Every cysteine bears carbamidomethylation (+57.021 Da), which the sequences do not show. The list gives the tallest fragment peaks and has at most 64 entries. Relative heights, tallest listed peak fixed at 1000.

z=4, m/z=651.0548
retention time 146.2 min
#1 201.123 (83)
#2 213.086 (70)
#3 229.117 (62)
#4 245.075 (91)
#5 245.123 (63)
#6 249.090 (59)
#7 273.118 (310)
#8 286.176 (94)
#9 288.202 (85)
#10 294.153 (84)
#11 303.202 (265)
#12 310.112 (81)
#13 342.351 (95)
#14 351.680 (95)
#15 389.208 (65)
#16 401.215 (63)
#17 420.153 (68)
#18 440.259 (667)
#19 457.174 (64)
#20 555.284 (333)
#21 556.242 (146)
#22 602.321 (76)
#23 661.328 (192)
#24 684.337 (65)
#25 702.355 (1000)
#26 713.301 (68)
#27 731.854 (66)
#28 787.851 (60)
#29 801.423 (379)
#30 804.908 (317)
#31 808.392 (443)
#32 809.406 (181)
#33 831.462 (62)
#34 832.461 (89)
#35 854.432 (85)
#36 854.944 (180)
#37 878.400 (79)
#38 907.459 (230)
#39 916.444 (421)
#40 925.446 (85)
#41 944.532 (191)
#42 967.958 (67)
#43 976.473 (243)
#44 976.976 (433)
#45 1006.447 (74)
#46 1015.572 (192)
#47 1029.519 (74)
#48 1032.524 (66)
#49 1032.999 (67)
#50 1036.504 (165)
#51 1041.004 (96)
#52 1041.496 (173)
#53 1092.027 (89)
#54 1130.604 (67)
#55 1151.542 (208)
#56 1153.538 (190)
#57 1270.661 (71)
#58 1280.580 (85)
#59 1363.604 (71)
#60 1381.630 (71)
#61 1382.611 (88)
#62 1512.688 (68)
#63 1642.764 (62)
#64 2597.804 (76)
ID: SGQM[Oxidation]TEDEVFREFLDVFDHGVK - 99%
Theoretical neutral mass: 2600.1853 Da | Precursor mass error: +1.8 ppm | Backbone bonds with an ion: 14 of 21 | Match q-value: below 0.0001 | Precursor neutral mass: 2600.190 Da
Explained peaks: EV-CO internal (201.12), EV internal (229.12), ED internal (245.08), a3 (245.12), M[Oxidation]T internal (249.09), b3 (273.12), y3-NH3 (286.18), HGV internal (294.15), y3 (303.20), DHG internal (310.11), y6++ (351.68), y7++ (401.22), b4 (420.15), y4 (440.26), y5 (555.28), y6-H2O (684.34), y6 (702.36), b12++ (713.30), y7 (801.42), y13++ (804.91), y14++ (854.43), y8 (916.44), y16-NH3++ (967.96), y16++ (976.47), y16++ 13C (976.98), y9 (1029.52), y17++ (1041.00), y17++ 13C (1041.50)

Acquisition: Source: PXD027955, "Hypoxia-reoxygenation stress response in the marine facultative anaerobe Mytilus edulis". The material is from Mytilus edulis. Sample details: material: digestive gland mitochondria; extract: phosphoprotein enrichment; treatment: hypoxia-reoxygenation (10 min anoxia, 15 min reoxygenation). The enzyme used for digestion was trypsin. The measurements were made on Q Exactive.